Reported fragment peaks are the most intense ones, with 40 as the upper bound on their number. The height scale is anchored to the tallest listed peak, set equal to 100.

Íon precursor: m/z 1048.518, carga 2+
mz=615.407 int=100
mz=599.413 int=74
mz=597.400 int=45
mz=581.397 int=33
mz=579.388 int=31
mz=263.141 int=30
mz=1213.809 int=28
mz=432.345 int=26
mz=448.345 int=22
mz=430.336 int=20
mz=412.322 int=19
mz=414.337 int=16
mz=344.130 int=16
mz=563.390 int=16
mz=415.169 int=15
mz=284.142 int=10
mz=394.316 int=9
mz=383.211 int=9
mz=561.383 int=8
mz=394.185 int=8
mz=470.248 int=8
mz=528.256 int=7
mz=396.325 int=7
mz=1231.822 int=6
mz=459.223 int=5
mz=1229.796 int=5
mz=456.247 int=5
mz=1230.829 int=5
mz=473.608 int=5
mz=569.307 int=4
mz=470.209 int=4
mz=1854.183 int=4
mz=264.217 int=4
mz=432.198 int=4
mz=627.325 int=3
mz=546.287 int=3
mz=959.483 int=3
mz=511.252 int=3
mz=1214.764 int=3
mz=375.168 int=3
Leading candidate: no confident match
Precursor neutral mass: 2095.021 Da

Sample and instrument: The material is from Mus musculus. Digested with trypsin. Acquisition instrument: impact II.